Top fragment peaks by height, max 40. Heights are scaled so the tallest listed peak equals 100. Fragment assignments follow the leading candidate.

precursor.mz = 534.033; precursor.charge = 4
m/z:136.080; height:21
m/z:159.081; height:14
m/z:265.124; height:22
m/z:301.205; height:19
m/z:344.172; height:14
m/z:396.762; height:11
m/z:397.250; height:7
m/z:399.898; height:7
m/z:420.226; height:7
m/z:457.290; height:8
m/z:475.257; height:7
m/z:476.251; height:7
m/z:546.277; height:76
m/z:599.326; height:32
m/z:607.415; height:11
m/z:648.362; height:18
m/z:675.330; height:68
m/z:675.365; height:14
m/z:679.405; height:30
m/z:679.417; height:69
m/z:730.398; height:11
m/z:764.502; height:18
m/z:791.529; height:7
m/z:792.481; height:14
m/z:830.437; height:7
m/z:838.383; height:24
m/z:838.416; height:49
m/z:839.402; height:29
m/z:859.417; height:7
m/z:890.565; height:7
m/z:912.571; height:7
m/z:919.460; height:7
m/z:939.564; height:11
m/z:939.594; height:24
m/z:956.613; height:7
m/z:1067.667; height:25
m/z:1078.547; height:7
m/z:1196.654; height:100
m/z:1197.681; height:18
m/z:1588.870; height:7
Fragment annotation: y4 = 546.277, y5 = 675.330, y6 = 838.383, b3 = 679.405, b4 = 792.481, b5 = 939.564, b7 = 1196.654, b8^2 = 648.362, y2-NH3 = 344.172, y7-H2O = 919.460
Sequence: [iTRAQ4plex]-FK[iTRAQ4plex]DIFQEVYEANWR (prob. 0.99)
PTMs: an iTRAQ 4-plex tag on the N-terminus and an iTRAQ 4-plex tag on K2
Backbone bonds with an ion: 7 of 13
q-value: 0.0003

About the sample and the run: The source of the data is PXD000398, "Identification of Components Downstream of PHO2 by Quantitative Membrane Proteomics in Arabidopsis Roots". Species of origin: Arabidopsis thaliana. The sample: material: root; fraction: SCX fraction 48. Digestion was done with trypsin. The experiment used TripleTOF 5600 as its mass spectrometer.